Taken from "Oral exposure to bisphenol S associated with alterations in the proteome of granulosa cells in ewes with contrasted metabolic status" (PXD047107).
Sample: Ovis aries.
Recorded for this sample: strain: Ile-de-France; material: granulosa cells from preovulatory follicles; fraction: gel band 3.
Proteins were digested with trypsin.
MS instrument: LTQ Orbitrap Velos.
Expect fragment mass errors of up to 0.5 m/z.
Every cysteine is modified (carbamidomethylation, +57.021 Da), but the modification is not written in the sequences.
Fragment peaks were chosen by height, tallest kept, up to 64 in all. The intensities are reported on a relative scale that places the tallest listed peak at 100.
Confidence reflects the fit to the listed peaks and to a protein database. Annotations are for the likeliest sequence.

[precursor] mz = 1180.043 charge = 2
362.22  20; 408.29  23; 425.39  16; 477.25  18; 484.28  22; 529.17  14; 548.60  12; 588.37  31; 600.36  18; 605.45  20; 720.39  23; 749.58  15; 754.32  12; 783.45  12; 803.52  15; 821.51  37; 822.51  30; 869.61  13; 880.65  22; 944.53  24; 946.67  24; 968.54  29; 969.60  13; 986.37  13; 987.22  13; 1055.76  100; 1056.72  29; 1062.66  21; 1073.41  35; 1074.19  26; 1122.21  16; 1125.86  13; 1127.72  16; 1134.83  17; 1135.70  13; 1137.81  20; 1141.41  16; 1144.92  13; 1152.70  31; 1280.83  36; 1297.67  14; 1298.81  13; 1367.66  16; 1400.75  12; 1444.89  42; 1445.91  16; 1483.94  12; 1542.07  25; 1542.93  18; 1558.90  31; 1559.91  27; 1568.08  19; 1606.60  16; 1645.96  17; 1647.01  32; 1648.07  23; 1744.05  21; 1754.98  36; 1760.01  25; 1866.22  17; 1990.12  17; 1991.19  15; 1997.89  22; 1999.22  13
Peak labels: 362.22 [y(3)], 477.25 [y(4)], 605.45 [y(5)], 720.39 [y(6)], 821.51 [y(7)], 968.54 [y(8)], 1055.76 [y(9)], 1297.67 [y(11)], 1444.89 [y(12)], 1558.90 [y(13)], 1645.96 [y(14)], 1760.01 [y(15)], 880.65 [y(15) 2+], 944.53 [y(16) 2+], 1073.41 [y(19) 2+], 600.36 [b(6)], 1062.66 [b(10)], 1754.98 [b(16)], 1997.89 [b(18)], 588.37 [y(5)-NH3], 803.52 [y(7)-H2O], 1152.70 [y(10)-NH3], 1280.83 [y(11)-NH3], 783.45 [b(8)-H2O], 969.60 [y(8) isotope], 1056.72 [y(9) isotope], 1298.81 [y(11) isotope], 1445.91 [y(12) isotope], 1559.91 [y(13) isotope]
Best hit: VDGVTQNSNFQNSFTDQDSKK
Certainty: confident, 99%
Modifications: none | Molecular formula: C98H151N29O39 | Intensity explained: 56% | Backbone bonds with an ion: 14 of 20 | Precursor neutral mass: 2358.071 Da